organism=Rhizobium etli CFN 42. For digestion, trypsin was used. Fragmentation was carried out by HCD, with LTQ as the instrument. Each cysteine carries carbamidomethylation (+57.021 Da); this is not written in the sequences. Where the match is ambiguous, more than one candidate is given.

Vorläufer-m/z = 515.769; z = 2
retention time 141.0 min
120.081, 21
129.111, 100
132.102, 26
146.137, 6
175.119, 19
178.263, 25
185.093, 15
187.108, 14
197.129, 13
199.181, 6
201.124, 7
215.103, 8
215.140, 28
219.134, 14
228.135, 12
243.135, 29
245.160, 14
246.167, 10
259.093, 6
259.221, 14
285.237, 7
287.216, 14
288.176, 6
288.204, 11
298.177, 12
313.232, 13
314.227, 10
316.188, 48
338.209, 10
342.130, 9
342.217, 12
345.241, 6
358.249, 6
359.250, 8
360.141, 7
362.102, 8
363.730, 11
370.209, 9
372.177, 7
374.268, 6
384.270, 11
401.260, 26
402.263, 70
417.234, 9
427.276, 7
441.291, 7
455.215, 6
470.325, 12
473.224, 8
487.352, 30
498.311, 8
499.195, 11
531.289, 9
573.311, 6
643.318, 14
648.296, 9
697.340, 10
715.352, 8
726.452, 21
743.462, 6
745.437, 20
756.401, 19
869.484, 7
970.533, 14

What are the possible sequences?
ELLEETPSL (confidence 99%)

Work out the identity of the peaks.
132.102 [y1], 201.124 [y2-H2O], 215.140 [a2], 219.134 [y2], 243.135 [b2], 298.177 [y3-H2O], 316.188 [y3], 338.209 [b3-H2O], 342.130 [EET-H2O internal], 360.141 [EET internal], 372.177 [LEE internal], 417.234 [y4], 473.224 [LEET internal], 697.340 [b6-H2O], 715.352 [b6]
Probable co-eluting peptide: MDDVLTILTHTER, 3+, precursor 515.26. Ions: 175.119 [y1], 362.102 [b3], 643.318 [y5], 756.401 [y6], 869.484 [y7], 970.533 [y8]